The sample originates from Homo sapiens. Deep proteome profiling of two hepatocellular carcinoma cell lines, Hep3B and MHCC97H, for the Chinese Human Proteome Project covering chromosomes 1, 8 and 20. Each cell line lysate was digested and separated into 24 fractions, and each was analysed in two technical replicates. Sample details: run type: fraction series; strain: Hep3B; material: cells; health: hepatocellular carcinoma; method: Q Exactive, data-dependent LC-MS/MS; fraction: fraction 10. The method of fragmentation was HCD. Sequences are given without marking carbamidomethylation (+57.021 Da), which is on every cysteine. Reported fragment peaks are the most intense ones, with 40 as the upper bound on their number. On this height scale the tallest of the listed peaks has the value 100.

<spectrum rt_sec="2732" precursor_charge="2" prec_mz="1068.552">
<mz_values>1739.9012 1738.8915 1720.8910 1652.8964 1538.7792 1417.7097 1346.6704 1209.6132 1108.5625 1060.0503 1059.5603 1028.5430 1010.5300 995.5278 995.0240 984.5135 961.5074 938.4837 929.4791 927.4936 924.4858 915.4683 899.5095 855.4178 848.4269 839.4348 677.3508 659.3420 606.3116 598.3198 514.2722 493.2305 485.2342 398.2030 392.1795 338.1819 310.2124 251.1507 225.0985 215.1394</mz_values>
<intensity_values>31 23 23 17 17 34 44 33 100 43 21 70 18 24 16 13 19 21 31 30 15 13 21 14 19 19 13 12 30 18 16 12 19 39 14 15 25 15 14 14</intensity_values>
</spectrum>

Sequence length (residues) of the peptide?
It contains 20 residues.

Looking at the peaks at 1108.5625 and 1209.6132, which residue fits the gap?
The spacing comes out at 101.0507. That corresponds to threonine (T), residue mass 101.0477.

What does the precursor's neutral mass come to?
Taking the proton mass 1.00728 off the m/z and then multiplying by 2 gives 2135.089 Da.

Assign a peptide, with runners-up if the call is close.
LTLYDIAHTPGVAADLSHIE
Match probability: 99%
Competing matches: none

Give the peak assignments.
1108.5625 y11, 1028.5430 b9, 1346.6704 y13, 1060.0503 precursor-NH3(2+), 398.2030 y3, 1417.7097 y14, 1209.6132 y12, 1739.9012 b17 M+1, 929.4791 b18-H2O(2+), 927.4936 b8, 606.3116 b5, 310.2124 b3-H2O, 995.5278 b19(2+) M+1, 1720.8910 b17-H2O, 1738.8915 b17, 1059.5603 precursor-H2O(2+), 938.4837 b18(2+), 485.2342 y4, 598.3198 y5, 1010.5300 b9-H2O, 1538.7792 b15, 995.0240 b19(2+), 338.1819 internal-LSH, 251.1507 internal-HI, 225.0985 internal-SH, 392.1795 internal-LYD, 855.4178 y8, 215.1394 b2, 493.2305 internal-TLYD

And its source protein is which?
Malate dehydrogenase, mitochondrial (MDH2, P40926), residues 53 to 72.

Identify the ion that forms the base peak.
m/z 1108.5625 is assigned as y11, that is, the last 11 residues (PGVAADLSHIE), charge 1+.